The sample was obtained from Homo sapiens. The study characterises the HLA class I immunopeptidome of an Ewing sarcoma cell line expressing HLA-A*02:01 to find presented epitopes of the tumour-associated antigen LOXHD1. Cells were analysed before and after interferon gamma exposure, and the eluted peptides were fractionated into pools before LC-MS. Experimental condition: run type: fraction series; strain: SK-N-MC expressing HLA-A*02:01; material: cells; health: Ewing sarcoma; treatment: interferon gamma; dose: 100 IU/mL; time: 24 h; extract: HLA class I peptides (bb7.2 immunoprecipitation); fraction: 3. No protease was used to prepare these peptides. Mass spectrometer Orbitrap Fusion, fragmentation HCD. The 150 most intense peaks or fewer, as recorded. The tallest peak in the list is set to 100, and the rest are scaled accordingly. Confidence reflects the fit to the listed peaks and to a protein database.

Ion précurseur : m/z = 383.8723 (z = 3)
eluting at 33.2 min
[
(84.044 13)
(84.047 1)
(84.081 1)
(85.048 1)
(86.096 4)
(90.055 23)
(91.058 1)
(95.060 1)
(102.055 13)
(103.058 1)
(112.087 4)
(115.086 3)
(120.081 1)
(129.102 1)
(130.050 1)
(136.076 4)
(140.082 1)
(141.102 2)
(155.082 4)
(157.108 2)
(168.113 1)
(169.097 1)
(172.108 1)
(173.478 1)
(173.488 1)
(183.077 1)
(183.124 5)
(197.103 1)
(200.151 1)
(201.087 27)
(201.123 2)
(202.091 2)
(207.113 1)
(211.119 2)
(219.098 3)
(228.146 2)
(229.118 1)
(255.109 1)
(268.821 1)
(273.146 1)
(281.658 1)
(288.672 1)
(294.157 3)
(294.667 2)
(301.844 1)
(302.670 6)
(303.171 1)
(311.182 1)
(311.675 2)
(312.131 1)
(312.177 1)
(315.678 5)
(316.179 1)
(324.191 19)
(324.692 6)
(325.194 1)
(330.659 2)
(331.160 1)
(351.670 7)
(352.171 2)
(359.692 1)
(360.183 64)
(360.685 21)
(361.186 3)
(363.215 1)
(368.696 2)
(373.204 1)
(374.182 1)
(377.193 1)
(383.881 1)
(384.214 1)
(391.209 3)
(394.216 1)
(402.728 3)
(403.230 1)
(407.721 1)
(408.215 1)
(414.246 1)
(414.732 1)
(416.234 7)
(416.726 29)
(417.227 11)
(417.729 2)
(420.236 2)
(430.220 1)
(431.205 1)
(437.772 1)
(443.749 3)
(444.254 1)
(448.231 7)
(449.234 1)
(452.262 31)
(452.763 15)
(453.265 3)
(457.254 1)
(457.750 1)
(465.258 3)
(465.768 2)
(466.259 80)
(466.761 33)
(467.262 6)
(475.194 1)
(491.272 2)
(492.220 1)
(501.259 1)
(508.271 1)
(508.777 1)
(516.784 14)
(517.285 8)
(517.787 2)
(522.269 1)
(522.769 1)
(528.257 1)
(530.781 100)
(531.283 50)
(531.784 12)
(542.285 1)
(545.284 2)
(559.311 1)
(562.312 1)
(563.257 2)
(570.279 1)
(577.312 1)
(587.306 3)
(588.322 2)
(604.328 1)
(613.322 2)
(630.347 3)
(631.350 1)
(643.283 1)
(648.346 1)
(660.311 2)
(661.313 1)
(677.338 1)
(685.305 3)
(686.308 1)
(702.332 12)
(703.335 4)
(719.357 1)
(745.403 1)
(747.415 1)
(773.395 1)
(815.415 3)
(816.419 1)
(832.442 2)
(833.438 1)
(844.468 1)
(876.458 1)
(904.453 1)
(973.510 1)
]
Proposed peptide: RAYGRDIVEA (confident)
Mods: none; Formula: C49H80N16O16; Monoisotopic mass: 1148.5938 Da; Cleavages seen: 8 of 9; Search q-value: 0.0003; Protein: Glutamine synthetase (GLUL, P15104); Residues: 169-178
Peak labels: {"530.781": "b9++", "466.259": "b8++", "360.183": "b6++", "531.283": "b9++ isotope", "466.761": "b8++ isotope", "416.726": "b7++", "201.087": "y2-H2O", "90.055": "y1", "360.685": "b6++ isotope", "102.055": "Imm-E", "84.044": "Imm-E-H2O", "531.784": "b9++ 2nd isotope", "702.332": "b6-NH3", "417.227": "b7++ isotope", "448.231": "b4", "351.670": "b6-NH3++", "467.262": "b8++ 2nd isotope", "302.670": "b5++", "136.076": "Imm-Y", "86.096": "Imm-L/I", "112.087": "Imm-R-NH3", "703.335": "b6-NH3 isotope", "587.306": "b5-NH3", "361.186": "b6++ 2nd isotope", "219.098": "y2", "391.209": "b3", "294.157": "b5-NH3++", "815.415": "b7-NH3", "228.146": "b2", "420.236": "a4", "211.119": "b2-NH3", "832.442": "b7", "352.171": "b6-NH3++ isotope", "417.729": "b7++ 2nd isotope", "201.123": "int DI-CO", "202.091": "y2-H2O isotope", "303.171": "b5++ isotope", "431.205": "b4-NH3", "200.151": "a2", "492.220": "int YGRD", "816.419": "b7-NH3 isotope", "363.215": "a3", "229.118": "int DI", "449.234": "b4 isotope", "522.269": "b9-NH3++", "408.215": "b7-NH3++", "377.193": "int YGR", "407.721": "b7-H2O++", "833.438": "b7 isotope", "457.750": "b8-NH3++", "522.769": "b9-NH3++ isotope", "374.182": "b3-NH3", "719.357": "b6", "91.058": "y1 isotope", "604.328": "b5", "103.058": "Imm-E isotope", "904.453": "y8-H2O", "85.048": "Imm-E-H2O isotope", "457.254": "b8-H2O++", "430.220": "b4-H2O"}